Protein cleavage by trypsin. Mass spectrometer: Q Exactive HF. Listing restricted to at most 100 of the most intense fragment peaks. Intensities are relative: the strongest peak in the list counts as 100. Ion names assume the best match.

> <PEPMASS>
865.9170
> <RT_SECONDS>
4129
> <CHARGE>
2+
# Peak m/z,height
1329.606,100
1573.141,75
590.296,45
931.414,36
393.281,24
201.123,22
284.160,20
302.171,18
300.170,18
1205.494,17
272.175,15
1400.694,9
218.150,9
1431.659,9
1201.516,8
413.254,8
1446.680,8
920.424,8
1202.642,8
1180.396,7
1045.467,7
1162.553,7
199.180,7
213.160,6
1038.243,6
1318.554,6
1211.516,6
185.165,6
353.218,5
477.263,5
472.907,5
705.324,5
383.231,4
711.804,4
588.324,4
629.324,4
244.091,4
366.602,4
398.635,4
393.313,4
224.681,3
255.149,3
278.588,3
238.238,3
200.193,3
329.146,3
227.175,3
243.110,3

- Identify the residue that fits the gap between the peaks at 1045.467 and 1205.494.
  The match is cysteine (C) with carbamidomethylation: gap 160.027, residue mass 160.031.

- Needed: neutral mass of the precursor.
  The expression (m/z − 1.00728) × 2 evaluates to 1729.819 Da.

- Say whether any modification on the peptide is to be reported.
  Yes, carbamidomethylation on C5.

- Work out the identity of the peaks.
  - 590.296: y6
- 931.414: y9
- 201.123: y2-NH3
- 300.170: b2
- 1205.494: y11
- 272.175: a2
- 218.150: y2
- 1431.659: y13
- 413.254: b3
- 1045.467: y10
- 705.324: y7

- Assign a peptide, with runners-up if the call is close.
  WLLLC[Carbamidomethyl]NPEDPMSGAK (99%)